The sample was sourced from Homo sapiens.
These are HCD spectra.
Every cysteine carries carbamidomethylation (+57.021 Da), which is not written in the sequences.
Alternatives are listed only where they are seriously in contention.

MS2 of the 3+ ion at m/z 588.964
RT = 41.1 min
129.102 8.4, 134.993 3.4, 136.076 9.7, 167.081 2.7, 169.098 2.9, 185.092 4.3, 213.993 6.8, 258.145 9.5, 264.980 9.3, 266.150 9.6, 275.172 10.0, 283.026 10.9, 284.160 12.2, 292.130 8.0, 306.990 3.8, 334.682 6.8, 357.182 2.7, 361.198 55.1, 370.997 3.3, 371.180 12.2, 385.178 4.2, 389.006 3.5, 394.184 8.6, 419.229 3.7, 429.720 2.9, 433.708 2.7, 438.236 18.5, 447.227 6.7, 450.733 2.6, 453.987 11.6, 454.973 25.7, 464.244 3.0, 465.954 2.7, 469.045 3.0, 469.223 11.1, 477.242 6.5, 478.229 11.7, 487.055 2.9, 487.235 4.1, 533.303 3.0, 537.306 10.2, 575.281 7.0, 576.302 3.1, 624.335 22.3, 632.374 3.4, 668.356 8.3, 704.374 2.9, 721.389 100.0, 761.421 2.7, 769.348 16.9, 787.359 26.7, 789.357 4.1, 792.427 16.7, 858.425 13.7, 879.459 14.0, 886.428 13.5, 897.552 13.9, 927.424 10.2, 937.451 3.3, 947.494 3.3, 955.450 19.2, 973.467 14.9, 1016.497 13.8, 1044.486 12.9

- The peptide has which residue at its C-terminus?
  K, lysine.

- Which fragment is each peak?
  y_1-H2O 129.10
imm Y 136.08
internal-PS-H2O 167.08
internal-AP 169.10
internal-PS 185.09
y_2-NH3 258.15
internal-PSV-H2O 266.15
y_2 275.17
internal-PSV 284.16
internal-YQ 292.13
y_6²⁺ 361.20
b_7-H2O²⁺ 385.18
b_7²⁺ 394.18
y_3 438.24
internal-PSVY 447.23
b_9-H2O²⁺ 478.23
b_9²⁺ 487.24
y_4 537.31
internal-PSVYQ 575.28
y_5 624.34
y_6-NH3 704.37
y_6 721.39
b_7-H2O 769.35
b_7 787.36
y_7 792.43
a_8 858.43
y_8 879.46
b_8 886.43
b_9-H2O 955.45
b_9 973.47
a_10 1016.50
b_10 1044.49

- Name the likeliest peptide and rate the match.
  {"(carb)-EGGRIACVSAPSVYQK": "99%"}

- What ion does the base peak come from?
  The ion observed at m/z 721.389 is y_6. It represents the last 6 residues (PSVYQK), charge 1+.

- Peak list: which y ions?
  y2, y3, y4, y5, y6, y7 and y8.